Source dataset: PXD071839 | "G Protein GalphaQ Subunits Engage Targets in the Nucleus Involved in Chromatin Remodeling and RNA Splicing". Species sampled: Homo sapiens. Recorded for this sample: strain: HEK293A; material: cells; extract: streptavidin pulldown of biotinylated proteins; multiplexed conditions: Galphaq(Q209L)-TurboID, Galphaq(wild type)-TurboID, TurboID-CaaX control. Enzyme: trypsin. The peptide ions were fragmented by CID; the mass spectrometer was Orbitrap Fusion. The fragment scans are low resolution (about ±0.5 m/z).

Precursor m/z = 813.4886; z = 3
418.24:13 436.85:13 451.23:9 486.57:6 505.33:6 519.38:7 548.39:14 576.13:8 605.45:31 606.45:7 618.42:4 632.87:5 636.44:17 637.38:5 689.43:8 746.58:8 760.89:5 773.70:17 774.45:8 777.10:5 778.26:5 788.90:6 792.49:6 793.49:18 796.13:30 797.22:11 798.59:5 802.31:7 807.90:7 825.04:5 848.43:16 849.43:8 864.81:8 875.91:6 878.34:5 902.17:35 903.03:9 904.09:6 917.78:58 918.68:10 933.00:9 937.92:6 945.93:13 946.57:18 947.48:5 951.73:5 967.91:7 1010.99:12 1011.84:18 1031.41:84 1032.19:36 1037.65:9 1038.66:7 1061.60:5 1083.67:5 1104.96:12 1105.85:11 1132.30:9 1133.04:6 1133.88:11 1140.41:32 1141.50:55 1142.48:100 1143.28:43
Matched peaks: y1 = 451.23, y2 = 548.39, y3 = 605.45, y4 = 1037.65, y4^2 = 519.38, y5^2 = 576.13, y7^2 = 689.43, y8^2 = 746.58, y9^2 = 796.13, y11^2 = 902.17, y13^2 = 1010.99, b1 = 418.24, b2 = 505.33, b3 = 636.44, b5 = 848.43, b7 = 1061.60, b11^2 = 917.78, b12^2 = 945.93, b3-H2O = 618.42, y3 M+1 = 606.45, b3 M+1 = 637.38, b5 M+1 = 849.43, y4 M+1 = 1038.66
Best candidate: [+304.2071]-ISMPDVNLNLK[+304.2071]GPK[+304.2071]
Match confidence: 0.99
Close rivals: -
Mods: a TMTpro tag on the N-terminus, a TMTpro tag on K11 and a TMTpro tag on K14; Elemental formula: C91[13C]21H191N21[15N]6O29S; Calculated monoisotopic mass: 2437.4548 Da; Bonds covered: 11 of 13; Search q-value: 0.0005; Protein match: Neuroblast differentiation-associated protein AHNAK (AHNAK, Q09666); Protein positions: 2184-2197; Precursor neutral mass: 2437.444 Da